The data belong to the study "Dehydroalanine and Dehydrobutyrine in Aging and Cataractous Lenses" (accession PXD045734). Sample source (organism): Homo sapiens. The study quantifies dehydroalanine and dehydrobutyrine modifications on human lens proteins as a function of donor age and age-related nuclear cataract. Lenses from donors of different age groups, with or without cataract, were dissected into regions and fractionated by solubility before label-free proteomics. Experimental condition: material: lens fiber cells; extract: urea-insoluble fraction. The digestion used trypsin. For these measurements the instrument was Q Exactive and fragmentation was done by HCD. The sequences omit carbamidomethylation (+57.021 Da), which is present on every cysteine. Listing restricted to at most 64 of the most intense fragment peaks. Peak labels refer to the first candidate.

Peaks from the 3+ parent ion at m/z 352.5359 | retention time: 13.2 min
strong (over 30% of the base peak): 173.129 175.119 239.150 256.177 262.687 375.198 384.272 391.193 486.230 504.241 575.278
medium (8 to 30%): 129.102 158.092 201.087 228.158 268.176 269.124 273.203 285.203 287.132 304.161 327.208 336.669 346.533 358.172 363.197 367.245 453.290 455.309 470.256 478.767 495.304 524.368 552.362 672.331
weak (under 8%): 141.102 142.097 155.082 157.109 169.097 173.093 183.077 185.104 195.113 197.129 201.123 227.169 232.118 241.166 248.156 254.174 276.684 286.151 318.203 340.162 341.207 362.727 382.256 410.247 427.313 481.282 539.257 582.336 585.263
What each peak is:
ion	m/z
y1 +R	175.119
y2 +E	304.161
y3 +A	375.198
y4 +E	504.241
y5 +A	575.278
y6 +P	672.331
y6²⁺	336.669
y8²⁺ +RK	478.767
b2 +VR	256.177
b3 +K	384.272
b4²⁺ +P	241.166
b5 +A	552.362
b5²⁺	276.684
b6²⁺ +E	341.207
y1-H2O	157.109
y1-NH3	158.092
y2-H2O	286.151
y2-NH3	287.132
y3-NH3	358.172
y4-H2O	486.230
y8-NH3²⁺	470.256
b2-NH3	239.150
b3-NH3	367.245
a5	524.368
precursor-H2O³⁺	346.533
int PA-CO	141.102
int PA	169.097
int AE-CO	173.093
int AE-H2O	183.077
int AE	201.087
int RK	285.203
int RKP	382.256
int RKPA	453.290
Best candidate: VRKPAEAER, 0.99
Mods: none
Theoretical neutral mass: 1054.5883 Da
Explained intensity: 64%
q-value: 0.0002